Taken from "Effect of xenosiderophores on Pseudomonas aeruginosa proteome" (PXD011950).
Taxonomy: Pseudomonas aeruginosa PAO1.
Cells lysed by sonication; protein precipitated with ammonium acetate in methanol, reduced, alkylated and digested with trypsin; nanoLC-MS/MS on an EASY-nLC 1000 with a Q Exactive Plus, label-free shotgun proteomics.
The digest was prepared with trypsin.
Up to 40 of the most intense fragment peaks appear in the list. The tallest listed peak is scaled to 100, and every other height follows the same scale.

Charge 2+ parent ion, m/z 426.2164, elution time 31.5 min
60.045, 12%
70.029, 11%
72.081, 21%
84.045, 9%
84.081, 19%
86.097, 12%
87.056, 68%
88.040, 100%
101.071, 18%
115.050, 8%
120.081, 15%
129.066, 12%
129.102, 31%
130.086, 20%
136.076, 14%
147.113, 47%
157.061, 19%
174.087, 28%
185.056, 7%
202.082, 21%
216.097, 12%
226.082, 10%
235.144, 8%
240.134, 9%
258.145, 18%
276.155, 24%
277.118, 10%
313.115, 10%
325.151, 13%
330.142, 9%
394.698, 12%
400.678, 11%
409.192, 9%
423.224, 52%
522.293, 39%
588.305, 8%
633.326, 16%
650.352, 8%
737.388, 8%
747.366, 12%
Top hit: NSQVFEK
Probability: 99%
Formula: C37H58N10O13; Theoretical neutral mass: 850.4185 Da; Share of listed intensity explained: 66%; Bond coverage: 6 of 6; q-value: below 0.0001; Organism: Pseudomonas aeruginosa
Assigned peaks:
60.045, 12% imm S
70.029, 11% none
72.081, 21% imm V
84.045, 9% imm E-H2O
84.081, 19% imm K-NH3
86.097, 12% none
87.056, 68% a(1)
88.040, 100% none
101.071, 18% imm Q
115.050, 8% none
120.081, 15% imm F
129.066, 12% none
129.102, 31% y(1)-H2O
130.086, 20% y(1)-NH3
136.076, 14% none
147.113, 47% y(1)
157.061, 19% none
174.087, 28% a(2)
185.056, 7% b(2)-NH3
202.082, 21% b(2)
216.097, 12% SQ internal
226.082, 10% none
235.144, 8% none
240.134, 9% none
258.145, 18% y(2)-H2O
276.155, 24% y(2)
277.118, 10% FE internal
313.115, 10% b(3)-NH3
325.151, 13% none
330.142, 9% b(3)
394.698, 12% none
400.678, 11% none
409.192, 9% none
423.224, 52% y(3)
522.293, 39% y(4)
588.305, 8% none
633.326, 16% y(5)-NH3
650.352, 8% y(5)
737.388, 8% y(6)
747.366, 12% none